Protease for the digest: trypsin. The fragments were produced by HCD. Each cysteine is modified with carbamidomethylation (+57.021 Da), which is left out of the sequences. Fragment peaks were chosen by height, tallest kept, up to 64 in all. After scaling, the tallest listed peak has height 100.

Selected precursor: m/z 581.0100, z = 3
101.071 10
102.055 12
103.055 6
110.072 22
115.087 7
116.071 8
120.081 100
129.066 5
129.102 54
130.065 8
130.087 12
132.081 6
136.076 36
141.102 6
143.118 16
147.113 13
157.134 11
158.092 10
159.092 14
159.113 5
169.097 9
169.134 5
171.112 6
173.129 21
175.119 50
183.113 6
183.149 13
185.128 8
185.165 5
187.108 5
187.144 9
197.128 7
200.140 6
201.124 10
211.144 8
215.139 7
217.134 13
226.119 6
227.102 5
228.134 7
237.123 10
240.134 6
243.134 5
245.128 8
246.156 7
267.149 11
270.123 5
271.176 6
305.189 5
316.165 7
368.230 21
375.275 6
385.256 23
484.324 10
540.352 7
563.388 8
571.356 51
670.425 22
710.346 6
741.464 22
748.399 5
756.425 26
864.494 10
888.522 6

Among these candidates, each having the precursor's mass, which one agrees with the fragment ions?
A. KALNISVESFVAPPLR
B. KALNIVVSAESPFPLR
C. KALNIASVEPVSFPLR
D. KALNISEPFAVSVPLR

D = KALNISEPFAVSVPLR. Count the b and y ions that match: 4 for A, 4 for B, 4 for C and 10 for D.

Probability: 90%
Assigned peaks:
175.119,y1
385.256,y3
484.324,y4
571.356,y5
670.425,y6
741.464,y7
888.522,y8
200.140,b2
540.352,b5
756.425,b7
158.092,y1-NH3
271.176,y2-NH3
368.230,y3-NH3
183.113,b2-NH3
305.189,b6-H2O++
143.118,int AV-CO
157.134,int AL-CO
159.113,int VS-CO
169.097,int VS-H2O
169.134,int VP-CO
171.112,int AV
173.129,int IS-CO
183.149,int PL-CO
185.128,int AL
187.108,int VS
197.128,int VP
201.124,int IS
211.144,int PL
217.134,int PF-CO
227.102,int EP
228.134,int LN
245.128,int PF
316.165,int PFA
102.055,Imm-E
120.081,Imm-F